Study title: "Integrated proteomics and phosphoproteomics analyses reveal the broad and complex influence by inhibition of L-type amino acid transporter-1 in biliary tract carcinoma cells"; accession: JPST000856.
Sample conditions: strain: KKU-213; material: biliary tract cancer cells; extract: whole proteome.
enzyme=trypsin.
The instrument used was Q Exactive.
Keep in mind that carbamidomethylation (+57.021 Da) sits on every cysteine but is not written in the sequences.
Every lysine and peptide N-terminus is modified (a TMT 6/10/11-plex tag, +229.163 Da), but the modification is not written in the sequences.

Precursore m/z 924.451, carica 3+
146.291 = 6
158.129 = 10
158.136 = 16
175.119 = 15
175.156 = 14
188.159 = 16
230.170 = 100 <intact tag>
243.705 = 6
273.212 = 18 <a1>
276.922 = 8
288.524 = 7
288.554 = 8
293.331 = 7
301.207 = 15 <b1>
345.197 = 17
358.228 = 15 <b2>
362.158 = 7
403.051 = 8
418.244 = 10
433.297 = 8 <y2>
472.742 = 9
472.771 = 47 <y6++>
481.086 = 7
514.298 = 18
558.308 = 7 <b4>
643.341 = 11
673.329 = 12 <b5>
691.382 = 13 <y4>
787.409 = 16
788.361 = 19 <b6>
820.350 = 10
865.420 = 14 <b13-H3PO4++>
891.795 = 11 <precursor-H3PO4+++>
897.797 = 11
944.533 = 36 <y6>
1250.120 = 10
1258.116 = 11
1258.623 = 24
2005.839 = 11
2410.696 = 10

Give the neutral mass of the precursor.
Subtract 1.00728 from the m/z and multiply the result by 3: 2770.331 Da.

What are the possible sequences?
AGAEDDEEKGEGT(ph)PREEGK (99%)

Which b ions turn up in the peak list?
b1, b2, b4, b5 and b6.

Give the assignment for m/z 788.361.
m/z 788.361 represents b6, namely the first 6 residues (AGAEDD), charge 1+.